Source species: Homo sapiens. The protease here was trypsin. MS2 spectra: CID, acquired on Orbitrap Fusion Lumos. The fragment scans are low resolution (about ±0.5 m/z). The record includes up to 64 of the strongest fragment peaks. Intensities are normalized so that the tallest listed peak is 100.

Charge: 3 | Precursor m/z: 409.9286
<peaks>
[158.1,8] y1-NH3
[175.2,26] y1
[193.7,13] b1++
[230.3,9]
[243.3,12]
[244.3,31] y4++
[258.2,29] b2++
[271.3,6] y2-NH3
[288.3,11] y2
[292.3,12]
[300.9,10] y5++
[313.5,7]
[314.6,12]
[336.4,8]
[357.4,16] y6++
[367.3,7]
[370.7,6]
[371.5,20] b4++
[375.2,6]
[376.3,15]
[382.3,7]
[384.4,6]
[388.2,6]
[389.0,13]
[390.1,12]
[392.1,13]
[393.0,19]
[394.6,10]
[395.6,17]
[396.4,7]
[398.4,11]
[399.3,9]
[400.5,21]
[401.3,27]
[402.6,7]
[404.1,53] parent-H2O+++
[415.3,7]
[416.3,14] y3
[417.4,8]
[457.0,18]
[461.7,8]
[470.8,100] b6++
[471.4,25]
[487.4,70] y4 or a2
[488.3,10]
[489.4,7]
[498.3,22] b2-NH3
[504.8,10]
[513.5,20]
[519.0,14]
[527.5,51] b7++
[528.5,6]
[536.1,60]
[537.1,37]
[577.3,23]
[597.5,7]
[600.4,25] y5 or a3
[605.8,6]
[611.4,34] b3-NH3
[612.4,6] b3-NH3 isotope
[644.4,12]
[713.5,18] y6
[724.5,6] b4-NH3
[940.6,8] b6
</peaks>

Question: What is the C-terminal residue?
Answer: That is arginine (R).

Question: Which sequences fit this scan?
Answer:
#1 [TMT6plex]-REILAQLR, probability 0.85
#2 [TMT6plex]-ERILAQLR, probability 0.15
More than one sequence is compatible with the scan.

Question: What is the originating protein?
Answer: Rho GTPase-activating protein 29 (ARHGAP29, Q52LW3), residues 408 to 415.

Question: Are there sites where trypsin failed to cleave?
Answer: 1 (after R1).

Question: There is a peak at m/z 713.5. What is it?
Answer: m/z 713.5, ion y6, the last 6 residues (ILAQLR), charge 1+.

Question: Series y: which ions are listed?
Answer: y1, y2, y3, y4, y5 and y6.